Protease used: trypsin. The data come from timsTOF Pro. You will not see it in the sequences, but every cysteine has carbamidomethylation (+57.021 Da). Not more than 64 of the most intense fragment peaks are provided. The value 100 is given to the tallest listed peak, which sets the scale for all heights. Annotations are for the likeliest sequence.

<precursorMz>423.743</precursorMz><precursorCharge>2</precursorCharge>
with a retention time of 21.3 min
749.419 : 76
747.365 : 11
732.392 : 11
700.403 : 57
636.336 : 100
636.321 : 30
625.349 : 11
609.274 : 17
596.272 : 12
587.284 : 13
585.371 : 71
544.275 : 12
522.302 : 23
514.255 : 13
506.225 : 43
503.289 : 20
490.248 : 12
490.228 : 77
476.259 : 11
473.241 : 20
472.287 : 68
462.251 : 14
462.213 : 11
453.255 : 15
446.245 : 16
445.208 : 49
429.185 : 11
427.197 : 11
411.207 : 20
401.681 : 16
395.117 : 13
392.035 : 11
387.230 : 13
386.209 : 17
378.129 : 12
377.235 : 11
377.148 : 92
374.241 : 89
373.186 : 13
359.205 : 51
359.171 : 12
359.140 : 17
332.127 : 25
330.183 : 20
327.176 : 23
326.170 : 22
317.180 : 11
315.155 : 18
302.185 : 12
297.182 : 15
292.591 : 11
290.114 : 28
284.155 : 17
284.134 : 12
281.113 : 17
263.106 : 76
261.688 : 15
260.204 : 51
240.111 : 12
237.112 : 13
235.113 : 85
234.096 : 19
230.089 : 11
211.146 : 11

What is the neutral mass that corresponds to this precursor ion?
Take the m/z, subtract 1.00728, multiply what remains by 2, and you get 845.471 Da.

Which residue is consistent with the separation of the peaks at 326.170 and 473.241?
Difference 147.071, in line with phenylalanine (F) (residue mass 147.068).

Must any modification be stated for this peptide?
None.

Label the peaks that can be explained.
374.241 y3, 636.336 y5, 749.419 y6, 211.146 b2, 326.170 b3, 473.241 b4, 587.284 b5, 732.392 y6-NH3

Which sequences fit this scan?
PIDFNLK, probability 95%